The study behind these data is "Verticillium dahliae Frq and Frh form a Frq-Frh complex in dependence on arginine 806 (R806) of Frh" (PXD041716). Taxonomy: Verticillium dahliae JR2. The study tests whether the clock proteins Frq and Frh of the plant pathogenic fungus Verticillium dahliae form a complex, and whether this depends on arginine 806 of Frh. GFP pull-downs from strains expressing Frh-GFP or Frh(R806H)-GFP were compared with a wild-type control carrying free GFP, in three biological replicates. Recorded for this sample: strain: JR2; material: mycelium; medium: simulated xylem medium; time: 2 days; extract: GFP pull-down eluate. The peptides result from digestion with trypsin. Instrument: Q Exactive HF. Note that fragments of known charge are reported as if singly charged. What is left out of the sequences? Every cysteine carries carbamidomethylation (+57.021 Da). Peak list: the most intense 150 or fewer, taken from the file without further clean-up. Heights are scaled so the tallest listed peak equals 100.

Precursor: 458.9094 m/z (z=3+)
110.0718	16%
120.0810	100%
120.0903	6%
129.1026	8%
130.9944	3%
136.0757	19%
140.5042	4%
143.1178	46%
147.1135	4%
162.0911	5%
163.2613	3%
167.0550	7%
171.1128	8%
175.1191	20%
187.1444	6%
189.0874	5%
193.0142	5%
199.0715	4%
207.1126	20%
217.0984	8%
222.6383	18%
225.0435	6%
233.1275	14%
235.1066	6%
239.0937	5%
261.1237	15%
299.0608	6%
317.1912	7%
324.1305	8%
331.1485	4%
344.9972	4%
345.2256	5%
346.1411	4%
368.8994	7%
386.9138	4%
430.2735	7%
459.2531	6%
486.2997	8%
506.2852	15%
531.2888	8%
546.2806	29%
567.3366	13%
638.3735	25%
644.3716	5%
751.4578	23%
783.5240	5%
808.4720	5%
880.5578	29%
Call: FSEPYLAHIAAR, probability 0.99
Modifications: none
Elemental formula: C64H95N17O17
Monoisotopic mass: 1373.7092 Da
Mass error: -2.0 ppm
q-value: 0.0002
Stretches of unproven order: F1-S2, P4-Y5
Fragment ions: 120.0810 (F immonium), 638.3735 (y6), 751.4578 (y7), 207.1126 (a2), 175.1191 (y1), 136.0757 (Y immonium), 110.0718 (H immonium), 261.1237 (internal-PY), 506.2852 (y9++), 233.1275 (internal-PY-CO), 567.3366 (y5), 217.0984 (b2-H2O), 317.1912 (y3), 430.2735 (y4), 235.1066 (b2), 346.1411 (b3-H2O)